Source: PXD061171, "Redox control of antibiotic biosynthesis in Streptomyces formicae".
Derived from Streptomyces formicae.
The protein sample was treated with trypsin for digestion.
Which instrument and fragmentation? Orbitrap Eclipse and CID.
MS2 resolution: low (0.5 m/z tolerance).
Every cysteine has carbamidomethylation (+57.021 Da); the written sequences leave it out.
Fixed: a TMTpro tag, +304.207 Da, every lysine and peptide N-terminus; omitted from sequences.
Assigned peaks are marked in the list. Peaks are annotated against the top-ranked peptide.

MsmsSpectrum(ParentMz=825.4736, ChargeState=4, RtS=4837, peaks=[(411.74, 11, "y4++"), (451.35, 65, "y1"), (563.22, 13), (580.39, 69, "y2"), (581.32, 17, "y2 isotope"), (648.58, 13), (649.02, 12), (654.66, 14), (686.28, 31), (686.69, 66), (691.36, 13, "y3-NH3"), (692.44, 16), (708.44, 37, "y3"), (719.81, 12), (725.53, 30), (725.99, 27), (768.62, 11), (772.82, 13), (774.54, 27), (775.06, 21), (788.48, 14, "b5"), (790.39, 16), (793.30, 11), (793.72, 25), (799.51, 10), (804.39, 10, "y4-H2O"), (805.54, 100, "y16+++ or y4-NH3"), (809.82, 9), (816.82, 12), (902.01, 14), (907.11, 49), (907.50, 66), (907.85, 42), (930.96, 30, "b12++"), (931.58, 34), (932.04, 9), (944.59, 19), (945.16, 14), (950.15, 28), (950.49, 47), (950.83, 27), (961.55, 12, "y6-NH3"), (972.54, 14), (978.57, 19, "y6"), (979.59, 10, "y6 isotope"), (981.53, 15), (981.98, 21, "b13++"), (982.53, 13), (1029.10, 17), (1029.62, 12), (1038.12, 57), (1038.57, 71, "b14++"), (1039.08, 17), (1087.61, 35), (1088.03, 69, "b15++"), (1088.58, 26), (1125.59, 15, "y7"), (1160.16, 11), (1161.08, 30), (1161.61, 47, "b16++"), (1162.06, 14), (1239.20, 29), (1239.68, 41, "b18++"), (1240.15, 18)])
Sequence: VLISAPAKDEDITIVM[Oxidation]GVNQEK - 99%
Mods: oxidation on M16 | Elemental formula: C127[13C]21H251N29[15N]6O45S | Explained intensity: 39% | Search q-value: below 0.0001 | Protein's organism: Streptomyces formicae